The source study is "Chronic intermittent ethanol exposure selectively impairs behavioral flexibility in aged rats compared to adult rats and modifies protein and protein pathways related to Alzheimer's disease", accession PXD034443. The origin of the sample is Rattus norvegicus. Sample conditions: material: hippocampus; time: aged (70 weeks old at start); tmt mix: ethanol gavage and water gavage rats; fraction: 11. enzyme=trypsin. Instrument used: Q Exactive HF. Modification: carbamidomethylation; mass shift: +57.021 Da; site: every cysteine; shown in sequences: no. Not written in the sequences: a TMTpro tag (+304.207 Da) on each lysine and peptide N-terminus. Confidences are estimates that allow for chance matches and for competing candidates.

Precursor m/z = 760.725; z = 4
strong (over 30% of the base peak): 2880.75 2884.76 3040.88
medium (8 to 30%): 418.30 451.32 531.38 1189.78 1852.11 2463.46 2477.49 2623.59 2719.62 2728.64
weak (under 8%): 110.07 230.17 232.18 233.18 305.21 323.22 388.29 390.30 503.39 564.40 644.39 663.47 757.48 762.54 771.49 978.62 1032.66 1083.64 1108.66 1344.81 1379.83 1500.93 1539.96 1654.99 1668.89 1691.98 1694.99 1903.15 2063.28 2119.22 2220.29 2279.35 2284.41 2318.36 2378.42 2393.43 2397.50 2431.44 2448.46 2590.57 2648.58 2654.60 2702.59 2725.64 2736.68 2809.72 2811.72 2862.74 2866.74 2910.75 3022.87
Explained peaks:
305.21 → intact tag
390.30 → a_1
418.30 → b_1
451.32 → y_1
564.40 → y_2
644.39 → b_3
663.47 → y_3
757.48 → b_4
762.54 → y_4
978.62 → y_6
1189.78 → b_5
1500.93 → b_8
1539.96 → y_8
1654.99 → y_9
Candidates: {"LPELKPVDKESEVVLK": "99%"}
PTMs: only the fixed ones
Calculated monoisotopic mass: 3038.8737 Da
Protein match: ATP-binding cassette sub-family F member 3 (Abcf3, Q66H39)
Protein positions: 464-479